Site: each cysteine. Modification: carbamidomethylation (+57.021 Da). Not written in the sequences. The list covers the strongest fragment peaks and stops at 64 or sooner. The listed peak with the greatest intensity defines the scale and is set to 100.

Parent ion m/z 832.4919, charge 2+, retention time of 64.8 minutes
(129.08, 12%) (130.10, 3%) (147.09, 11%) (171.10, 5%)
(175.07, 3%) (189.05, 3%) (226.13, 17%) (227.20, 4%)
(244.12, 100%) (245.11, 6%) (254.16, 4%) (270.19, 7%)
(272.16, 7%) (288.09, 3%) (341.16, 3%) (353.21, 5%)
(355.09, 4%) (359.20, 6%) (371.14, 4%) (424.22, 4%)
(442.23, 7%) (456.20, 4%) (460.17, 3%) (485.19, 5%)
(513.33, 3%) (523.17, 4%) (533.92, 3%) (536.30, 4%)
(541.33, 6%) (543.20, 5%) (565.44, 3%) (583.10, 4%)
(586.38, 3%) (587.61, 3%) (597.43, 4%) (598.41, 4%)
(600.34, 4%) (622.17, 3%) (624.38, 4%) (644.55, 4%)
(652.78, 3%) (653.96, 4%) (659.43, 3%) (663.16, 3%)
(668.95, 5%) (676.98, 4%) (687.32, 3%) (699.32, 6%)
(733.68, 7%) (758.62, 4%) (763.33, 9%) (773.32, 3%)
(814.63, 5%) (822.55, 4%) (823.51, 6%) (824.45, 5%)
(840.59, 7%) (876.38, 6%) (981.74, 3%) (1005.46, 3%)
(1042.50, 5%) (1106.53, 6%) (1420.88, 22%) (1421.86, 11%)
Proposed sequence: VVEQIVRPTGLLDPK
Match probability: 99%
Precursor mass error: +1.4 ppm
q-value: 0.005
Protein match: Excinuclease ABC subunit UvrB (uvrB, A0A7Y7QYT3)
Location: 409-423
Precursor neutral mass: 1662.969 Da
Order not fixed by the main ion series: V1-E3, I5-R7, P8-L12
Interpreted peaks: 129.08 -> y1-H2O | 147.09 -> y1 | 171.10 -> a2 | 226.13 -> y2-H2O | 244.12 -> y2 | 341.16 -> y3-H2O | 359.20 -> y3 | 456.20 -> b4 | 541.33 -> a5 | 624.38 -> y6-H2O | 668.95 -> y12++ | 822.55 -> y8-H2O | 840.59 -> y8 | 1420.88 -> b13 | 1421.86 -> b13 iso1

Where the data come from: Species listed for the study: Rhizobium sp. Leaf68 and Sphingomonas sp. Leaf257. Two leaf commensal bacteria, Sphingomonas Leaf257 and Rhizobium Leaf68, were recovered from Arabidopsis phyllosphere after mono- or co-colonization and their proteomes compared. Growth on agar served as a reference to in planta conditions. The aim was to test whether co-occurrence shifts proteome allocation. Peptides were produced with trypsin as the protease. Acquisition details: instrument Orbitrap Fusion, fragmentation HCD. MS2 resolution: low (0.5 m/z tolerance).